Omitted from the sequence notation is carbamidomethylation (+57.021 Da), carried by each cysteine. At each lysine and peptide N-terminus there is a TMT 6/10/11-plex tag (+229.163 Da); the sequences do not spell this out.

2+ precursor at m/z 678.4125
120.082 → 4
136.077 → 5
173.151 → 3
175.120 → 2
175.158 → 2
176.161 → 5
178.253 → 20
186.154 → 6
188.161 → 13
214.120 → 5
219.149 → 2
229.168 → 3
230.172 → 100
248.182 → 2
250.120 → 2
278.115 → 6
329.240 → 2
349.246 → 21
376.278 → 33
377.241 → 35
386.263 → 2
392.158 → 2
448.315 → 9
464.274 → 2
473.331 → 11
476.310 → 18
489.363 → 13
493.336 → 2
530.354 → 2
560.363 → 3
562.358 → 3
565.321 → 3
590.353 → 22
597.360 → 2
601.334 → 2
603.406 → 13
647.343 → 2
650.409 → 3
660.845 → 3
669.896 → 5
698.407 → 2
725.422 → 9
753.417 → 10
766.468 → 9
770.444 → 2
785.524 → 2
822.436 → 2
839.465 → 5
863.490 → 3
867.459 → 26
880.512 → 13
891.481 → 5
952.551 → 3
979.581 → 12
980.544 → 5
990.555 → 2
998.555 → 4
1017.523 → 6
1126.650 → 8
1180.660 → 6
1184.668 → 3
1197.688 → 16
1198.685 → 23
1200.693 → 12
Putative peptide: FVNYNIK
Probability correct: 99%
Modified residues: only the fixed ones
Chemical formula: C59[13C]8H104N12[15N]2O15
Calculated monoisotopic mass: 1354.8015 Da
Error: +6.6 ppm
Matched intensity: 67%
Bond coverage: 6 of 6
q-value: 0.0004
From protein: Transcriptional regulator, PadR-like family (Dhaf_3110, B8G072)
Residues: 270-276
Taxon: Desulfitobacterium hafniense
Stretches of unproven order: none
Peak assignments: {"y1 +K": 376.278, "y2 +I": 489.363, "y3 +N": 603.406, "y4 +Y": 766.468, "y5 +N": 880.512, "y6 +V": 979.581, "b1 +F": 377.241, "b2 +V": 476.310, "b3 +N": 590.353, "b4 +Y": 753.417, "b5 +N": 867.459, "b6 +I": 980.544, "y5-NH3": 863.490, "a1": 349.246, "a2": 448.315, "a3": 562.358, "a4": 725.422, "a5": 839.465, "a6": 952.551, "parent-NH3^2": 669.896, "int(VN)": 214.120, "int(NY-CO)": 250.120, "int(NY)": 278.115, "int(NYN)": 392.158, "F immonium": 120.082, "Y immonium": 136.077, "intact tag": 230.172}

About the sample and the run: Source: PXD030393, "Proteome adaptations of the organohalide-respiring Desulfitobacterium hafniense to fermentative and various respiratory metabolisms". The specimen is from Desulfitobacterium hafniense DCB-2. Cell pellets sonicated, SDS-solubilised, FASP digestion with Lys-C/trypsin, TMT10plex labelling, pooled, OFF-Gel fractionation into 12 fractions; nano RP C18 LC on Orbitrap Fusion Lumos, top-speed DDA with HCD. The sample: strain: DCB-2; material: cells; extract: OFF-Gel peptide fraction; fraction: 12. Protein cleavage by trypsin. Acquisition: HCD on Orbitrap Fusion Lumos.